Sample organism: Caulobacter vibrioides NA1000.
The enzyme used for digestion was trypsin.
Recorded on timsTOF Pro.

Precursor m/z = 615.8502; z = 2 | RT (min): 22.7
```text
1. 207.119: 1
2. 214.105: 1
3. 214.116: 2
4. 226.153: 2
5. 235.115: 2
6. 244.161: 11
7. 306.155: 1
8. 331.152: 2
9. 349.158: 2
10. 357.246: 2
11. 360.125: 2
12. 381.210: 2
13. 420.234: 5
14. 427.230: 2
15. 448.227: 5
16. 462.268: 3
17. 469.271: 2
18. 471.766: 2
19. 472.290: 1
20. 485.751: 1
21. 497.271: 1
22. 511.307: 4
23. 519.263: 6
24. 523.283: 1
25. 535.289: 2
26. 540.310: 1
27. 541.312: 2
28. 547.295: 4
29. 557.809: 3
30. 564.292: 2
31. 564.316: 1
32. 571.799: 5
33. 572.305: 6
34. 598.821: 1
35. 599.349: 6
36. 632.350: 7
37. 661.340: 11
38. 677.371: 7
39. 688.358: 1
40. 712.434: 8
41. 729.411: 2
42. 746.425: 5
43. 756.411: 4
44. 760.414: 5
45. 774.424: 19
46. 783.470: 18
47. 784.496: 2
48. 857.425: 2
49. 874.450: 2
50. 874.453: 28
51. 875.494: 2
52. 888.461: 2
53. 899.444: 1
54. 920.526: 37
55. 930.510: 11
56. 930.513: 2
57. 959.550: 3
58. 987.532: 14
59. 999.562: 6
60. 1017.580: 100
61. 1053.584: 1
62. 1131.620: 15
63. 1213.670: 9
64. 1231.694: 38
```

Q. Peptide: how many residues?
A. The peptide has 11 residues.

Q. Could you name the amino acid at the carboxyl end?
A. Lysine, written K.

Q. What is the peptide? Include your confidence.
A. VNPHALQNIPK
Confidence: 99%

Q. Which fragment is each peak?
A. 214.116: b2; 226.153: y2-H2O; 244.161: y2; 306.155: PHA internal; 349.158: NPH internal; 357.246: y3; 420.234: a4; 427.230: ALQN internal; 448.227: b4; 469.271: LQNI internal; 485.751: b9-NH3++; 519.263: b5; 547.295: PHALQ internal; 557.809: y10-NH3++; 599.349: y5; 632.350: b6; 661.340: PHALQN internal; 712.434: y6; 760.414: b7; 783.470: y7; 857.425: b8-NH3; 874.453: b8; 920.526: y8; 987.532: b9; 1017.580: y9; 1131.620: y10